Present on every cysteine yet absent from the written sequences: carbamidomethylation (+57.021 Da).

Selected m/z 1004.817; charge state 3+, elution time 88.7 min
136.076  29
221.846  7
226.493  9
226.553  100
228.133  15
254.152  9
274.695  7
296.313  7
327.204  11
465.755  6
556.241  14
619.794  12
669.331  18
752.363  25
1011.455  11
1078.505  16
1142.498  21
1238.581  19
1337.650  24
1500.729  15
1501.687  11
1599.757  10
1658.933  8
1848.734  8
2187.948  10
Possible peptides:
#1 NLVEIMASHENVYVATVSTSDPVDFM[+15.9949]K (prob. 90%)
Bond coverage: 9 of 26
Measured neutral mass: 3011.429 Da
Identified fragments: immonium Y = 136.076; b2 = 228.133; b3 = 327.204; y4 = 556.241; b11++ = 619.794; b12++ = 669.331; y6 = 752.363; y10-CH4SO = 1078.505; y10 = 1142.498; b11 = 1238.581; b12 = 1337.650; b13 = 1500.729; b14 = 1599.757

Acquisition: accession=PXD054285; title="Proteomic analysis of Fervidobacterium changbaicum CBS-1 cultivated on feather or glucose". Material from Fervidobacterium changbaicum was analysed. The sample: strain: CBS-1; genome: CP026721. Digestion: trypsin. Spectra from Orbitrap Exploris 480.